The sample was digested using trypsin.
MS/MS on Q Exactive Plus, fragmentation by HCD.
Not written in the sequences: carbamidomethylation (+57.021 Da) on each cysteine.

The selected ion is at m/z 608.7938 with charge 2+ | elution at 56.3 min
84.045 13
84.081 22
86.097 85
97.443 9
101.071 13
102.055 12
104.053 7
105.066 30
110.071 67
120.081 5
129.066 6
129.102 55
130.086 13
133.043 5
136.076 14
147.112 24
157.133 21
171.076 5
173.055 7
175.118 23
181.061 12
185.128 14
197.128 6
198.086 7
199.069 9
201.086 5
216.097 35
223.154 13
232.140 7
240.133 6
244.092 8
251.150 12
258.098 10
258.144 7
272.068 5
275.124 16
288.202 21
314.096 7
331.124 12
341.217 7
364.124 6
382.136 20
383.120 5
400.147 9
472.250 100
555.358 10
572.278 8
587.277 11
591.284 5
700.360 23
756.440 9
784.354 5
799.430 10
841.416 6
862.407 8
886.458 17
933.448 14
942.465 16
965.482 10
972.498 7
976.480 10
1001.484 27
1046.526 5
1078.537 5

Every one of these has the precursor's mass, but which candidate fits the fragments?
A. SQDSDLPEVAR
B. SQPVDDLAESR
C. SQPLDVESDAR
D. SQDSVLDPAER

D. Matched fragment ions of the b and y series: 6 for A, 3 for B, 3 for C and 9 for D.

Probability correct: 0.99
Peak labels: 175.12 (y1) | 472.25 (y4) | 587.28 (y5) | 700.36 (y6) | 799.43 (y7) | 886.46 (y8) | 1001.48 (y9) | 216.10 (b2) | 331.12 (b3) | 198.09 (b2-H2O) | 199.07 (b2-NH3) | 314.10 (b3-NH3) | 400.15 (b4-H2O) | 84.05 (immonium E-H2O) | 86.10 (immonium L/I) | 101.07 (immonium Q) | 102.06 (immonium E)